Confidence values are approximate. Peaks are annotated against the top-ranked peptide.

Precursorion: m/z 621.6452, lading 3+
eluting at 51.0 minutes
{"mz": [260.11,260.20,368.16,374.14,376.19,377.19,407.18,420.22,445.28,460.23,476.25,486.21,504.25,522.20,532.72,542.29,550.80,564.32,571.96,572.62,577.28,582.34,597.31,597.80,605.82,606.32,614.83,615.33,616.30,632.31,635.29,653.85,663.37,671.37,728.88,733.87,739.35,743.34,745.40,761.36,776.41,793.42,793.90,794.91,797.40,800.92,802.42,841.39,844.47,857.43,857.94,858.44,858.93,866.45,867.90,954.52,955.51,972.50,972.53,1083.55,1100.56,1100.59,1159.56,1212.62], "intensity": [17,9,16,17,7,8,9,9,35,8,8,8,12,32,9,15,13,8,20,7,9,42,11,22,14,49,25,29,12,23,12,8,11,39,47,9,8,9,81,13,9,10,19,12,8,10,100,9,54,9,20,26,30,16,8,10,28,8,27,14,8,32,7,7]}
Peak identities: y4 445.28; y5 +H 582.34; y6 +Y 745.40; y7 +V 844.47; y8 +Q 972.53; y9 +Q 1100.59; y9^2+ 550.80; y10^2+ +Q 614.83; y11^2+ +L 671.37; y12^2+ +D 728.88; y13^2+ +F 802.42; y14^2+ +Q 866.45; b2 +MQ 260.11; b3 +F 407.18; b4 +D 522.20; b5 +L 635.29; y8-NH3 955.51; y9-NH3 1083.55; y9-NH3^2+ 542.29; y10-NH3^2+ 606.32; y13-NH3^2+ 793.90; y14-H2O^2+ 857.43; y14-NH3^2+ 857.94; int. FDL 376.19; int. YHGQ 486.21; int. QFDL 504.25; y10^2+ M+1 615.33; y14-NH3^2+ M+1 858.44
Best match: MQFDLQQQVYHGQLK
Chance of being right: 99%
Mods: none; Intensity explained: 67%; Bond coverage: 11 of 14; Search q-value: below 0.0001

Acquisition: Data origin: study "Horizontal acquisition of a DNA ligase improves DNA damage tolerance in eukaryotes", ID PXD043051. The sample under study is from Adineta vaga. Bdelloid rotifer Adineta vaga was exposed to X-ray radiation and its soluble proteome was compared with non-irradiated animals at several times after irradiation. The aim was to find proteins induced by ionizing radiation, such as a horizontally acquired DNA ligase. Conditions of this sample: material: whole animal soluble protein extract. The protease here was trypsin. The data come from timsTOF Pro.